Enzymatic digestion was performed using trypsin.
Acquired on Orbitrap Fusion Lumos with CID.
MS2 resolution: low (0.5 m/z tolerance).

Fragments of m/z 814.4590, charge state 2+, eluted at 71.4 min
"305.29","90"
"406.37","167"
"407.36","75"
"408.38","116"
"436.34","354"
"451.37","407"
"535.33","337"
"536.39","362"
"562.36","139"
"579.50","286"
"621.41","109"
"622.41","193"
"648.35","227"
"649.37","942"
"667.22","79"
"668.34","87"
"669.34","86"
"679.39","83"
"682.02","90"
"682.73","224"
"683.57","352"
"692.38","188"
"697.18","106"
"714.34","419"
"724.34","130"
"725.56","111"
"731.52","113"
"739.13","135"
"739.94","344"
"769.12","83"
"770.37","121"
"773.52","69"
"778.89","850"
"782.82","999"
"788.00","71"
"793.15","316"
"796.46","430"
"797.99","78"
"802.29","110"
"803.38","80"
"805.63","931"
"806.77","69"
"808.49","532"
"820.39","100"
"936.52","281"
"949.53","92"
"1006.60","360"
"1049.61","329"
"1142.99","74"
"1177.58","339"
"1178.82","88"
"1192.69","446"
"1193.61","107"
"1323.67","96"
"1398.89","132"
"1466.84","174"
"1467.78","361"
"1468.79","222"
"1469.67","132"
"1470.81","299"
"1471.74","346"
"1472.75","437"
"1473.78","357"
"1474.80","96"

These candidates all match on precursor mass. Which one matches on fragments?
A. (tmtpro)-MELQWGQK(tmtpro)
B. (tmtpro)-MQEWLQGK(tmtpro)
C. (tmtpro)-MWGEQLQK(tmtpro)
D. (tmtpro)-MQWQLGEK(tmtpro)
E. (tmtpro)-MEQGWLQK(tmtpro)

C, sequence (tmtpro)-MWGEQLQK(tmtpro).

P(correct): 99%
Identified fragments:
| m/z | ion |
|---|---|
| 408.38 | a1 |
| 436.34 | b1 |
| 451.37 | y1 |
| 562.36 | y2-NH3 |
| 579.50 | y2 |
| 622.41 | b2 |
| 679.39 | b3 |
| 692.38 | y3 |
| 805.63 | p-H2O(2+) |
| 808.49 | b4 |
| 936.52 | b5 |
| 949.53 | y5 |
| 1006.60 | y6 |
| 1049.61 | b6 |
| 1177.58 | b7 |
| 1192.69 | y7 |
| 1193.61 | y7 isotope |